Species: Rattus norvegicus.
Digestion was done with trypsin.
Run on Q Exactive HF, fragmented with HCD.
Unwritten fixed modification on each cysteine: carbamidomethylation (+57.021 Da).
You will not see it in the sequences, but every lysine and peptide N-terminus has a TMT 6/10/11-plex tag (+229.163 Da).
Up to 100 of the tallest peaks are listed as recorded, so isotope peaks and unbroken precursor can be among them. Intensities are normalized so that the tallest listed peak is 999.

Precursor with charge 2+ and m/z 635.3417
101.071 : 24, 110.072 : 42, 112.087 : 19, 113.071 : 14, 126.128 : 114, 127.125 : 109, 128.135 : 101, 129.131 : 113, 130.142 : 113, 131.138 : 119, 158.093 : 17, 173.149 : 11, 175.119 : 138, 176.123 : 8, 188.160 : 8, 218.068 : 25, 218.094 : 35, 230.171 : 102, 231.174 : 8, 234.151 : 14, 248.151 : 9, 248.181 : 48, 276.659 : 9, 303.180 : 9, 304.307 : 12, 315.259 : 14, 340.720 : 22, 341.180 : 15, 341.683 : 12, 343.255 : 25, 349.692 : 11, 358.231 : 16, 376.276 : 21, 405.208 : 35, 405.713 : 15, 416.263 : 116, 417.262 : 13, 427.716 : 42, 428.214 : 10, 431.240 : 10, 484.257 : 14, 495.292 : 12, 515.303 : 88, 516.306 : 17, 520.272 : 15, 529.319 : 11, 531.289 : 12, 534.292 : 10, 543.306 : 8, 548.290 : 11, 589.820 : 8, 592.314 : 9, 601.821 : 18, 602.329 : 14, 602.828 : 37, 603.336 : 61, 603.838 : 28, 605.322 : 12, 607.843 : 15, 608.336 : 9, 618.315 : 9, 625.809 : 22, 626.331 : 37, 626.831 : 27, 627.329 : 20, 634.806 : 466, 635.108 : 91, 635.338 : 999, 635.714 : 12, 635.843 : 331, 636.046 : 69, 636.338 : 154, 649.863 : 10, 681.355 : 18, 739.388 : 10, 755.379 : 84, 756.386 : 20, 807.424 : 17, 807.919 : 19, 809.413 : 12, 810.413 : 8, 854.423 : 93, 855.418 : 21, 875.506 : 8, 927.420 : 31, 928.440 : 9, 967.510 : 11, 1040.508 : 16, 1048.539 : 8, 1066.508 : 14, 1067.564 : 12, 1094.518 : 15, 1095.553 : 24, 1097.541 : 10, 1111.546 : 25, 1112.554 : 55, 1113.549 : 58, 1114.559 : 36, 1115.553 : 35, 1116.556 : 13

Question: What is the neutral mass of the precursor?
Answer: 1268.669 Da, i.e. (m/z − 1.00728) × 2.

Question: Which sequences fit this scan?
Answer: LGDSHDLQR (near certain, 99%)

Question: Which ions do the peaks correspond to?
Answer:
y1 +R	175.119
y2 +Q	303.180
y3 +L	416.263
y4 +D	531.289
y6 +SH	755.379
y8 +GD	927.420
b1 +L	343.255
b3 +GD	515.303
b5 +SH	739.388
b6 +D	854.423
b6++	427.716
b7 +L	967.510
b7++	484.257
b8 +Q	1095.553
b8++	548.290
y1-NH3	158.093
a1	315.259
a8	1067.564
p-H2O++	626.331
p++	635.338
imm(Q)	101.071
imm(H)	110.072
imm(R-NH3)	112.087
intact tag	230.171
tag reporter	126.128
tag reporter	127.125
tag reporter	128.135
tag reporter	129.131
tag reporter	130.142
tag reporter	131.138
y1 isotope	176.123
intact tag isotope	231.174
b6++ isotope	428.214
b3 isotope	516.306
p-H2O++ isotope	626.831
p-H2O++ 2nd isotope	627.329
p++ isotope	635.843
y6 isotope	756.386

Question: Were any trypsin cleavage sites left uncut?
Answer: None present.

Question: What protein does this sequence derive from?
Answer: Spectrin alpha chain, non-erythrocytic 1 (Sptan1, P16086), residues 1335 to 1343 (not unique: other genes encoding it, 2).

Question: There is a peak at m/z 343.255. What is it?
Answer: m/z 343.255 is assigned as b1, that is, the first residue (L), charge 1+.

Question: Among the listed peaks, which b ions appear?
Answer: b1, b3, b5, b6, b7 and b8.